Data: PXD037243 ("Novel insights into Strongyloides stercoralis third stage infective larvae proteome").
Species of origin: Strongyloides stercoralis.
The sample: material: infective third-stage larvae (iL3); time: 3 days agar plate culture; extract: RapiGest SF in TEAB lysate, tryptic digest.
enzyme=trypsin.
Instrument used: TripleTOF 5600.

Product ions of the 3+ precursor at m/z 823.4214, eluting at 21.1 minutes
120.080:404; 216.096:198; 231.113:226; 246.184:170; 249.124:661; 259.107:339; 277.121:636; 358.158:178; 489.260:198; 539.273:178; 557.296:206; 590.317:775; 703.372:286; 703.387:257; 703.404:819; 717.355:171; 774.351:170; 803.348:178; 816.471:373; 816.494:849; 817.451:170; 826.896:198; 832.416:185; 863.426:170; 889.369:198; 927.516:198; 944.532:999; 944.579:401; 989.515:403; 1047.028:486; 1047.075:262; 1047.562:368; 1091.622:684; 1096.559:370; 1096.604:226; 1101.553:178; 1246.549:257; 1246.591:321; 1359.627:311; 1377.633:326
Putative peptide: EFVDGC[Carbamidomethyl]LADKELFQILTNEVK (almost certain)
Molecular formula: C110H174N26O36S
Cleavages seen: 10 of 20
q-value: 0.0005
Protein match: EF-hand domain-containing protein (A0A0K0EHK3)
Location: 169-189
Neutral mass: 2467.242 Da
Stretches of unproven order: E1-F2, G5-L12, N18-E19, V20-K21
Peak labels:
944.53 y8
816.49 y7
703.40 y6
590.32 y5
1091.62 y9
249.12 a2
277.12 b2
1047.03 y18 2+
120.08 imm(F)
989.52 y17 2+
1096.56 y19 2+
259.11 b2-H2O
1377.63 b12
1359.63 b12-H2O
1246.55 b11-H2O
489.26 y4
826.90 b14 2+
927.52 y8-NH3
803.35 b7-H2O
246.18 y2